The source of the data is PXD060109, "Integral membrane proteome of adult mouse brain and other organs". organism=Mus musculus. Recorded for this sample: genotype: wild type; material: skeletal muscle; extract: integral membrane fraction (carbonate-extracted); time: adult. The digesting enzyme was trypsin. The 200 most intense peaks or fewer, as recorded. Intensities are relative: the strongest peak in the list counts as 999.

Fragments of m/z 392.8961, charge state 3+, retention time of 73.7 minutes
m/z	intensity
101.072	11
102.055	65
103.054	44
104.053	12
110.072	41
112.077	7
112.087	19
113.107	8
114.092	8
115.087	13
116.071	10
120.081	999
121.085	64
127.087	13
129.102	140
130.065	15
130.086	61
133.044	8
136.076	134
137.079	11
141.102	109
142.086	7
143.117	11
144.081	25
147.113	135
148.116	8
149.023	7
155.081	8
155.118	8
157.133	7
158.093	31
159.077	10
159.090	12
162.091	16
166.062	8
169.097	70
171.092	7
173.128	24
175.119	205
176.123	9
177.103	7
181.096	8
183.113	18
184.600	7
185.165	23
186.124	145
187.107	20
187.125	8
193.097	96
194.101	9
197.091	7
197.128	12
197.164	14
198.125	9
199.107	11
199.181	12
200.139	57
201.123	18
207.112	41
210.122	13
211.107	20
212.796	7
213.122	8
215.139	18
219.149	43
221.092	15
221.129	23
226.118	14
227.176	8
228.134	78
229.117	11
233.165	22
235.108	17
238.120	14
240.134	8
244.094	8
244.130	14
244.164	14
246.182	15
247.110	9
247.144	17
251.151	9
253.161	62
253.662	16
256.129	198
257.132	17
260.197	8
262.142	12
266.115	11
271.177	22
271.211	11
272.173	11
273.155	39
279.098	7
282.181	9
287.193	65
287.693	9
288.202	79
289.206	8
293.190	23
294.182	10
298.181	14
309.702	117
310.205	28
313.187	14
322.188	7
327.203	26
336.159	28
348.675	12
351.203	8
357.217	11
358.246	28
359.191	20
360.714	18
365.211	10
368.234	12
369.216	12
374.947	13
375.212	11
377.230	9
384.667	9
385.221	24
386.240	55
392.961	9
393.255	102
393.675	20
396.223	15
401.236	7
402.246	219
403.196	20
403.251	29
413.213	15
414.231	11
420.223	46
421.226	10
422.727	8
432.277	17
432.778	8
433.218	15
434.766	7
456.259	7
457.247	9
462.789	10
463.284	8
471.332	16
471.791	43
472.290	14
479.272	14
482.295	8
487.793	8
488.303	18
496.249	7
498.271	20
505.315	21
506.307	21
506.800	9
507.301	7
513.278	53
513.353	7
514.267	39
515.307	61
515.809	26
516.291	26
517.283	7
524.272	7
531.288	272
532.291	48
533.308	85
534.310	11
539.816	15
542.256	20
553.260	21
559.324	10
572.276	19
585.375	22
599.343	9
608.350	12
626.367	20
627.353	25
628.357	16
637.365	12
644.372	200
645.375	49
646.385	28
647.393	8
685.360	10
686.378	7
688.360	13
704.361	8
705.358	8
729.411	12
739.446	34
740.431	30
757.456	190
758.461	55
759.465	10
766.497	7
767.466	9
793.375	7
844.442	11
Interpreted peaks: y1 at 175.119, y2 at 288.202, y3 at 402.246, y4 at 531.288, y5 at 644.372, y6 at 757.456, y7++ at 471.791, y8++ at 515.307, b2 at 235.108, b3 at 420.223, b4 at 533.308, y1-NH3 at 158.093, y2-NH3 at 271.177, y3-NH3 at 385.221, y4-H2O at 513.278, y4-NH3 at 514.267, y5-H2O at 626.367, y6-H2O at 739.446, y6-NH3 at 740.431, y7-H2O++ at 462.789, b3-NH3 at 403.196, a2 at 207.112, a4 at 505.315, IL-CO internal at 199.181, NL-CO internal at 200.139, IL internal at 227.176, NL internal at 228.134, EN internal at 244.094, SK(cam) internal at 273.155, SK(cam)I internal at 386.240, E immonium at 102.055, R-NH3 immonium at 112.087, F immonium at 120.081, F immonium iso1 at 121.085, y1 iso1 at 176.123, y2 iso1 at 289.206, y3 iso1 at 403.251, b3 iso1 at 421.226, y7++ iso1 at 472.290, y8++ iso1 at 515.809, y4 iso1 at 532.291, b4 iso1 at 534.310, y5 iso1 at 645.375, y6 iso1 at 758.461, y6 iso2 at 759.465
Likeliest peptide: FSK(cam)ILENLR (0.90)
Modifications: carbamidomethylation on K3
Chemical formula: C53H89N15O15
Calculated mass: 1175.6663 Da
Mass error: +0.2 ppm
Share of listed intensity explained: 51%
Bond coverage: 8 of 8
Source protein: Creatine kinase S-type, mitochondrial (Ckmt2, Q6P8J7)
Residues: 342-350
Organism: Mus musculus
Observed mass: 1175.666 Da
Residues the ladder does not order: none